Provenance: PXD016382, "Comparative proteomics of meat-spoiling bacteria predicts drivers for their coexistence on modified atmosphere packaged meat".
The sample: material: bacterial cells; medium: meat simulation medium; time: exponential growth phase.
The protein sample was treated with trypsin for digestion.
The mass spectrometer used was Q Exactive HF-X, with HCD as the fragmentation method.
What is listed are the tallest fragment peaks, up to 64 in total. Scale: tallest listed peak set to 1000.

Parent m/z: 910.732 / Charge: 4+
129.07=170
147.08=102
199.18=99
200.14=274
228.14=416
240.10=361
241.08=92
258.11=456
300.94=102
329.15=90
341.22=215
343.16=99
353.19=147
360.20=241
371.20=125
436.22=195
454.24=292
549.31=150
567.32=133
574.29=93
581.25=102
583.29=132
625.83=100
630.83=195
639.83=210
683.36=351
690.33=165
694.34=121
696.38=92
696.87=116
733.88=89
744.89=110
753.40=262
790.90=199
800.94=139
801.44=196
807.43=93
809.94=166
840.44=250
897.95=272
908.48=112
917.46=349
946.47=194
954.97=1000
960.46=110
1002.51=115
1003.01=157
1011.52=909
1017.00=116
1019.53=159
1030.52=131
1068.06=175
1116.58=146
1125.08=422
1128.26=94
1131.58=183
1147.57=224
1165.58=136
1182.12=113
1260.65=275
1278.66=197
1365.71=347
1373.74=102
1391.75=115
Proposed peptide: EQLTIWHEQLINIINDVNTPHTLGGITNDANR [0.99]
Chemical formula: C158H251N47O52
Monoisotopic mass: 3638.8441 Da
Intensity explained: 86%
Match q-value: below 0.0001
Source protein: Uncharacterized protein (C122C_0434, A0A9Q3SYM5)
Protein positions: 5-36
Organism: Leuconostoc gasicomitatum
Measured neutral mass: 3638.899 Da
Explained peaks:
y(18)++: 954.97
y(19)++: 1011.52
b(2)+: 258.11
y(21)++: 1125.08
int. IN: 228.14
b(2)-H2O+: 240.10
y(13)++: 683.36
y(9)+: 917.46
y(13)+: 1365.71
b(4)-H2O+: 454.24
b(10)-H2O+: 1260.65
int. IN-CO: 200.14
y(17)++: 897.95
b(12)++: 753.40
y(16)++: 840.44
y(3)+: 360.20
b(9)-H2O+: 1147.57
int. LIN: 341.22
b(10)++: 639.83
y(15)++: 790.90
b(10)+: 1278.66
b(13)-H2O++ M+1: 801.44
b(10)-H2O++: 630.83
y(18)-NH3++: 946.47
y(11)+: 1131.58
y(20)++: 1068.06
b(13)++: 809.94
y(6)+: 690.33
y(19)-NH3++: 1003.01
b(3)-H2O+: 353.19
y(21)-NH3++: 1116.58
b(13)-H2O++: 800.94
b(9)+: 1165.58
b(5)-H2O+: 567.32
b(9)++: 583.29
b(3)+: 371.20
y(19)-H2O++: 1002.51
b(11)+: 1391.75
b(7)+: 908.48
b(12)-NH3++: 744.89
int. WHEQ: 581.25
b(11)-H2O+: 1373.74
int. IND: 343.16
y(30)+++: 1128.26
b(9)-H2O++: 574.29
b(11)++: 696.38
b(2)-NH3+: 241.08
int. NDV: 329.15
y(14)++: 733.88